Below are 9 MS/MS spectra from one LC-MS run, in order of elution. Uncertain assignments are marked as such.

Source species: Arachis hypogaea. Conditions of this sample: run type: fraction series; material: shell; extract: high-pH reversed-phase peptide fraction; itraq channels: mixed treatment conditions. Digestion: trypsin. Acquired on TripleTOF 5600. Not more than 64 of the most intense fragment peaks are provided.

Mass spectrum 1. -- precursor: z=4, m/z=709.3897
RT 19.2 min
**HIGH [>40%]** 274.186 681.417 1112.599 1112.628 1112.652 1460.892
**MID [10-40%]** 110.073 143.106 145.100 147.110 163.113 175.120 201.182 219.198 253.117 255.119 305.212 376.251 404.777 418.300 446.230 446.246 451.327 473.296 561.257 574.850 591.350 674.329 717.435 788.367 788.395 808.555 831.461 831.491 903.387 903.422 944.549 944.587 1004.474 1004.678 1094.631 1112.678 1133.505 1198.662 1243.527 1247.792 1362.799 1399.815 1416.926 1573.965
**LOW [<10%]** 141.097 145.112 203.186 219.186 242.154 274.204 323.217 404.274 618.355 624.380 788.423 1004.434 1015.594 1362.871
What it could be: {"(itraq8)-AK(itraq8)PVSGVNVLQETN(deam)NIDGDVR": "probable", "(itraq8)-AK(itraq8)PVSGVNVLQETNN(deam)IDGDVR": "outside chance"}
Bond coverage: 15 of 20; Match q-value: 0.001; Observed mass: 2833.530 Da; Order not fixed by the main ion series: P3-V4, S5-V7, N15-I16, G18-D19
Annotation under the best match: y1 at 175.120; y2 at 274.186; cleaved tag at 305.212; b1 at 376.251; b2²⁺ at 404.777; y4 at 446.230; y5 at 561.257; b8²⁺ at 681.417; y7 at 788.395; b2 at 808.555; y8 at 903.422; y9 at 1004.474; b4 at 1004.678; y10 at 1133.505; b7 at 1247.792; b9 at 1460.892; b10 at 1573.965

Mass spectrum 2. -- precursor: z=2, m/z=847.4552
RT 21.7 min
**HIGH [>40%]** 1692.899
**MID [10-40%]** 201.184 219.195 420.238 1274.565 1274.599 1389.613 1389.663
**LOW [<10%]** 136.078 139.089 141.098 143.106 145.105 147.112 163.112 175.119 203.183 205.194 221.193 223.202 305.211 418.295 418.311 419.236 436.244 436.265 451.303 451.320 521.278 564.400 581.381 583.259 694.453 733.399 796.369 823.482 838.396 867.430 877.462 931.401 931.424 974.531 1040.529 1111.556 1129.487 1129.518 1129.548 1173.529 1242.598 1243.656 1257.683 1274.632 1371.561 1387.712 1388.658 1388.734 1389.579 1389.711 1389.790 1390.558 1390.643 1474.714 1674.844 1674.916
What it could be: {"(itraq8)-MSSADAFDIK(itraq8) via the M+1 peak": "uncertain"}
Observed mass: 1692.896 Da (M+1 peak)
Annotation: y1 at 451.320; y2 at 564.400; b5 at 796.369; b6 at 867.430; b8 at 1129.518; b9 at 1242.598; y9 at 1257.683

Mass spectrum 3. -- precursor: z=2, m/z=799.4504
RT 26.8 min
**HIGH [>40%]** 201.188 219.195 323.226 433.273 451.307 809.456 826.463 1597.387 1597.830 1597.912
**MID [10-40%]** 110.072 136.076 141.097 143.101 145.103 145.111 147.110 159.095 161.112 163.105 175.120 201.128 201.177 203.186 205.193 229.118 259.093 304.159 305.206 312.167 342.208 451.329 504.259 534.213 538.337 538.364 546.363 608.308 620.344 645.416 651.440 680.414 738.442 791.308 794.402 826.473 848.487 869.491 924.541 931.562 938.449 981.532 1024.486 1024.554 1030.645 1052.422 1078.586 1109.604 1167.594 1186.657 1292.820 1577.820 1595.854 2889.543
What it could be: {"DLIFQGDASISK(itraq8)": "uncertain"}
Observed mass: 1596.886 Da
Annotation: b2 at 229.118; b3 at 342.208; y3 at 651.440; y6 at 924.541; y7 at 981.532; y8 at 1109.604

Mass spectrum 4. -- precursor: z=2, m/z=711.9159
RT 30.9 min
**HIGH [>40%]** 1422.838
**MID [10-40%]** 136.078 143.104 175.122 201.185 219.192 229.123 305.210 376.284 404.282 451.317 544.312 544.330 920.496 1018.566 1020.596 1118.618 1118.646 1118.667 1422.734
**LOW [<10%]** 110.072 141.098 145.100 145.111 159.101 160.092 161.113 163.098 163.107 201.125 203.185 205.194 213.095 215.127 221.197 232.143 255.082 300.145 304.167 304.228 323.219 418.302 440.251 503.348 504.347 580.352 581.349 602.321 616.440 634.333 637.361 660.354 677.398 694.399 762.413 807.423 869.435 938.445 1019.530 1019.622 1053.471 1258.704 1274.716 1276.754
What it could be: {"(itraq8)-VVIFDLQQ(deam)R": "outside chance", "(itraq8)-VVIFDLQQR via the M+1 peak": "outside chance"}
Observed mass: 1421.817 Da
Annotation under the best match: y1 at 175.122; y2 at 304.167; a1 at 376.284; b1 at 404.282; b2 at 503.348; b3 at 616.440; y6 at 807.423; y7 at 920.496; precursor at 1422.838

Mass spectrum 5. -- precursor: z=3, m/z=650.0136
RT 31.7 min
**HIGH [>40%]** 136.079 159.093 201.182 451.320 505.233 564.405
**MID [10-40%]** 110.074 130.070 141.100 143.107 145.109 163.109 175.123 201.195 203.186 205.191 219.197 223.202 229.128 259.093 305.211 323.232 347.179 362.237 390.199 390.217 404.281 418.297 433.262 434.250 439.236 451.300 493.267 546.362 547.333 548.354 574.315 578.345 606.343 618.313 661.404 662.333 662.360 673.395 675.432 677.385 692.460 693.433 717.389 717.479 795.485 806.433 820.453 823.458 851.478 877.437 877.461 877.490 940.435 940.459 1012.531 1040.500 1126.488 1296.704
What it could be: {"(itraq8)-ELDYDWEQLK(itraq8) via the M+1 peak": "secure"}
Bond coverage: 7 of 9; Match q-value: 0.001; Observed mass: 1947.019 Da (M+1 peak); Order not fixed by the main ion series: Y4-D5, W6-E7
Annotation: immonium W at 159.093; cleaved tag at 305.211; b1 at 434.250; y1 at 451.320; b2 at 547.333; y2 at 564.405; b3 at 662.360; y3-NH3 at 675.432; y3 at 692.460; b5 at 940.459

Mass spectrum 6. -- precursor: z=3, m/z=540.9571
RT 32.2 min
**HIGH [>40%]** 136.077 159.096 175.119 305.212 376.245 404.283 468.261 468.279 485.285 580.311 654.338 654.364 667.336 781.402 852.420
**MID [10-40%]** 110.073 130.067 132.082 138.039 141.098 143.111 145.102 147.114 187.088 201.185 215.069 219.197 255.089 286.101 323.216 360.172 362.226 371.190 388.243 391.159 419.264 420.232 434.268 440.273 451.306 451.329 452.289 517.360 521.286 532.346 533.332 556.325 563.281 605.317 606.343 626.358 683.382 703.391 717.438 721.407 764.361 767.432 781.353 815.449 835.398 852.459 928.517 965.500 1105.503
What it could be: {"(itraq8)-YWIANSYLER via the M+2 peak": "secure"}
Bond coverage: 6 of 9; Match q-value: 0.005; Observed mass: 1619.849 Da (M+2 peak); Order not fixed by the main ion series: A4-N5, Y7-E9
Annotation: immonium Y at 136.077; y1 at 175.119; cleaved tag at 305.212; a1 at 440.273; b1 at 468.279; y4-NH3 at 563.281; y4 at 580.311; a2 at 626.358; b2 at 654.364; y5 at 667.336; y6-NH3 at 764.361; b3 at 767.432; y7-NH3 at 835.398; y7 at 852.420; y8 at 965.500

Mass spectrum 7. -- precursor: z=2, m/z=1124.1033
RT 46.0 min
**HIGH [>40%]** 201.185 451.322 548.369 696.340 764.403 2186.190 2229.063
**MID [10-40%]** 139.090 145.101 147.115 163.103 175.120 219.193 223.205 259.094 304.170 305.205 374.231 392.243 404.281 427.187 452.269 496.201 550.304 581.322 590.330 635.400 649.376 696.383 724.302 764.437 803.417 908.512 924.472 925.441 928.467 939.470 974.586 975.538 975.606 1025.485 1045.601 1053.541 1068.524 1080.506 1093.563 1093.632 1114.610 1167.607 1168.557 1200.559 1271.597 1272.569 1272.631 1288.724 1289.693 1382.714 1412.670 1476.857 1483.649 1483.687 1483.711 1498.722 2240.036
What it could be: {"(itraq8)-FEDLDEFAPELSPK(itraq8) via the M+2 peak": "secure"}
Bond coverage: 8 of 13; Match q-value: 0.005; Observed mass: 2246.192 Da (M+2 peak); Order not fixed by the main ion series: F1-E2, L4-D5, E6-F7, P9-L11
Annotation: y1 at 451.322; y2 at 548.369; b2 at 581.322; y3 at 635.400; b3 at 696.340; b5 at 924.472; y6 at 974.586; y7 at 1045.601; b7 at 1200.559; b8 at 1271.597

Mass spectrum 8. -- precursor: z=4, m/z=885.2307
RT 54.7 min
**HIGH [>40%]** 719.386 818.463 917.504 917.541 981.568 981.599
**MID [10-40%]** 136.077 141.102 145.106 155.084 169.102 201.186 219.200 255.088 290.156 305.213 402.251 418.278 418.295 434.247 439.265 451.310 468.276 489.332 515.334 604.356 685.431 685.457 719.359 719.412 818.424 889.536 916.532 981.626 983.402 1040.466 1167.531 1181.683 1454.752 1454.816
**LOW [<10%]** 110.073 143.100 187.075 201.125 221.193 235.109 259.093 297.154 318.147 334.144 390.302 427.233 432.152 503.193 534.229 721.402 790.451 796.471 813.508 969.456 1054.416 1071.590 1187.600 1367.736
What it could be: {"(itraq8)-LAN(deam)DVVPGYSFGC(cam)VNAISGESIPAQGLLGLGR via the M+1 peak": "probable"}
Bond coverage: 14 of 31; Protein match: Peptidase A1 domain-containing protein (Ahy_A08g038528, A0A445BTN3); Observed mass: 3536.894 Da (M+1 peak); Order not fixed by the main ion series: P7-G8, Y9-I17, S18-E20, S21-I22, P23-A24, G26-L27, G29-R32
Annotation: immonium Y at 136.077; int IS at 201.125; int SF at 235.109; cleaved tag at 305.213; int PGY at 318.147; a1 at 390.302; y4 at 402.251; b1 at 418.295; y9-NH3²⁺ at 434.247; b2 at 489.332; y5 at 515.334; b3 at 604.356; y7 at 685.431; b4 at 719.386; y8-NH3 at 796.471; y8 at 813.508; b5 at 818.463; a6 at 889.536; y19-H2O²⁺ at 917.504; b6 at 917.541; y10 at 981.599; b8 at 1071.590; y12 at 1181.683; y15 at 1454.816

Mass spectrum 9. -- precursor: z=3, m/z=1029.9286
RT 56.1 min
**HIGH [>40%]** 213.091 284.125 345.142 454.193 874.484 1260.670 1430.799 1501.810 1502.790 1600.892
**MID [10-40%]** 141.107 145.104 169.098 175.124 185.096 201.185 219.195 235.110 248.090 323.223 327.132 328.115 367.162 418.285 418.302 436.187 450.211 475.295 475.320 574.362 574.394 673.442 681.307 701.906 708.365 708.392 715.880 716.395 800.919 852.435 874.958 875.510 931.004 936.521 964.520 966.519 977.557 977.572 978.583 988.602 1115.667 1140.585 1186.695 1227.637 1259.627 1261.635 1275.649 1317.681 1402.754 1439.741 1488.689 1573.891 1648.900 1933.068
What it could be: unidentified
Observed mass: 3086.764 Da